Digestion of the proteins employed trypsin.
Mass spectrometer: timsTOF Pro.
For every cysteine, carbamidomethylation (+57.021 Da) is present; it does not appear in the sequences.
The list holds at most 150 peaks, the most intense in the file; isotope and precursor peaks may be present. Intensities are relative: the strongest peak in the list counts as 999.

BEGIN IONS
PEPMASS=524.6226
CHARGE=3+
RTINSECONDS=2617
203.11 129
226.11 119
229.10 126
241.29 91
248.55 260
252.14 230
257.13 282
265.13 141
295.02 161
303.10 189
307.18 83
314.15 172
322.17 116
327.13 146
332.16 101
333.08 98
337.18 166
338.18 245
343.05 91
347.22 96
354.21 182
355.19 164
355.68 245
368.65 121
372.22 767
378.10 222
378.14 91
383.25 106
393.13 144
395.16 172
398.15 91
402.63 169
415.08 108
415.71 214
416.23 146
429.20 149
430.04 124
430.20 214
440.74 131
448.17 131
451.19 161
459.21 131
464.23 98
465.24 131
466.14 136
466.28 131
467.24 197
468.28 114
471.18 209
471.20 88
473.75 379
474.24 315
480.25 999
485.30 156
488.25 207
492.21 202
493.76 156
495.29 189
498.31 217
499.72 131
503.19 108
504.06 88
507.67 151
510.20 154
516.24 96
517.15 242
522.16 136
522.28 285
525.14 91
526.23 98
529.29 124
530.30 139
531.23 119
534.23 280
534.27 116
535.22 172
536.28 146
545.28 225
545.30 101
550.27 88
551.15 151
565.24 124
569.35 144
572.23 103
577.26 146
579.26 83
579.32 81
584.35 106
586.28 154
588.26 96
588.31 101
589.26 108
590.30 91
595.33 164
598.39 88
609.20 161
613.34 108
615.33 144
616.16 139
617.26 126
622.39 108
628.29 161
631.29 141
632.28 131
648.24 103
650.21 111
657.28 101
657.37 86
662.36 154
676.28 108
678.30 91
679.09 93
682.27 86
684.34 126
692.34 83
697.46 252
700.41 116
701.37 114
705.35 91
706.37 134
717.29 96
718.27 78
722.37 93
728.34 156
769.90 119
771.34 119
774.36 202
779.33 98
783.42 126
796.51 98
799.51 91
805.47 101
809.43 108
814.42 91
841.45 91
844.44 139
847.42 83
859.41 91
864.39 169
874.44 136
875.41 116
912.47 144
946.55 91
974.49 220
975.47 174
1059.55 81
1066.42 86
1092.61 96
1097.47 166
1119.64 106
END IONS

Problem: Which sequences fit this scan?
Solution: DKVHFM[Oxidation]TVLLPQK
Certainty: confident, 99%
Other contenders: none in contention

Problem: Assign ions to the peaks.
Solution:
* 372.22 = y3 +PQK
* 485.30 = y4 +L
* 598.39 = y5 +L
* 697.46 = y6 +V
* 1092.61 = y9 +FM[Oxidation]T
* 615.33 = y10++ +H
* 480.25 = b4
* 774.36 = b6 +FM[Oxidation]
* 875.41 = b7 +T
* 974.49 = b8 +V
* 354.21 = y3-H2O
* 355.19 = y3-NH3
* 468.28 = y4-NH3
* 226.11 = b2-H2O
* 429.20 = b7-H2O++
* 847.42 = a7

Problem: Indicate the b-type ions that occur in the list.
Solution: b4, b6, b7 and b8.

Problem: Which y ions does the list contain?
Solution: y3, y4, y5, y6, y9 and y10.